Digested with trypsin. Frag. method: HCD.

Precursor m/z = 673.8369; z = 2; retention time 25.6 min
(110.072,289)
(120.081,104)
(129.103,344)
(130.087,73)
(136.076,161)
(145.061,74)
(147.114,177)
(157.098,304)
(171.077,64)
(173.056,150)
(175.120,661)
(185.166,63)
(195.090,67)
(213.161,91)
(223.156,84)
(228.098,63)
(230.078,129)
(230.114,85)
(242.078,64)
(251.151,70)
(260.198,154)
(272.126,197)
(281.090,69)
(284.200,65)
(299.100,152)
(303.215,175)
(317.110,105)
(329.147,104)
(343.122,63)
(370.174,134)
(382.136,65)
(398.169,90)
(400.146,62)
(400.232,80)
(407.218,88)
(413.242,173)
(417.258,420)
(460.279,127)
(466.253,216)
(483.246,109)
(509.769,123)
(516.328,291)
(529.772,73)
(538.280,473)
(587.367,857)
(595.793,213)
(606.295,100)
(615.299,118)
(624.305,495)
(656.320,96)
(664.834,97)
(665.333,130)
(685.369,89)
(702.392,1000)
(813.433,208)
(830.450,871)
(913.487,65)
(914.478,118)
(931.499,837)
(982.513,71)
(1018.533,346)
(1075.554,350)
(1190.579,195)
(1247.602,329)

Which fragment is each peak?
a2+	129.103
int(GS)	145.061
b2+	157.098
int(GD)	173.056
y1+	175.120
int(GDG)	230.078
int(TQ)	230.114
b3+	272.126
y2+	303.215
int(GDGS)	317.110
b4+	329.147
b5-H2O+	398.169
y3-NH3+	400.232
y7-NH3++	407.218
y3+	417.258
y8++	466.253
y9++	509.769
y4+	516.328
y10-NH3++	529.772
y10++	538.280
y5+	587.367
y11++	595.793
y12-H2O++	615.299
y12++	624.305
parent-H2O++	664.834
parent-H2O++ M+1	665.333
y6-NH3+	685.369
y6+	702.392
y7+	830.450
y8-H2O+	913.487
y8-NH3+	914.478
y8+	931.499
y9+	1018.533
y10+	1075.554
y11+	1190.579
y12+	1247.602

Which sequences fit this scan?
1) VGDGSTQDAVNKR (confident)

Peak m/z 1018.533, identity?
Peak m/z 1018.533 -> y9+: the last 9 residues (STQDAVNKR), charge 1+.

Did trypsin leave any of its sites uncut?
Yes; the enzyme missed 1, after K12.

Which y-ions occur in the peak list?
y1, y2, y3, y4, y5, y6, y7, y8, y9, y10, y11 and y12.